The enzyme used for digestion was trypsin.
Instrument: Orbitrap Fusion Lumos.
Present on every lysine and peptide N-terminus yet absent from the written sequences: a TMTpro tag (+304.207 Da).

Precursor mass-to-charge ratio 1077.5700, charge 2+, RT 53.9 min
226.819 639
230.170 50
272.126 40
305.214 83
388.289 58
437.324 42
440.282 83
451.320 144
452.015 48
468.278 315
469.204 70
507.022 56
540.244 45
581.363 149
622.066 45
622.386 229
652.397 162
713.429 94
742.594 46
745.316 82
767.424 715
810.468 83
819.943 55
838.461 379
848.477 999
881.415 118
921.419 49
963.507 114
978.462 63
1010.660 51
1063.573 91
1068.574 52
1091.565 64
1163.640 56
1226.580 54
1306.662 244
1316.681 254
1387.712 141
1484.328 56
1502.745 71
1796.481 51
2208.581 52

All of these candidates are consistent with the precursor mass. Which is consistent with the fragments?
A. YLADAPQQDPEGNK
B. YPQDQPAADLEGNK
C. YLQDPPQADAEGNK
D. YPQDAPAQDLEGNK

A, i.e. YLADAPQQDPEGNK.

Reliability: 99%
Ion assignments: 848.477 is y5, 767.424 is b4, 838.461 is b5, 468.278 is b1, 1316.681 is y9, 1306.662 is b9, 622.386 is y3, 652.397 is b3, 581.363 is b2, 451.320 is y1, 1387.712 is y10, 963.507 is y6, 1063.573 is b7, 440.282 is a1, 305.214 is cleaved tag, 810.468 is a5, 1502.745 is y11, 469.204 is internal-PQQD, 1091.565 is y7, 1068.574 is precursor-H2O++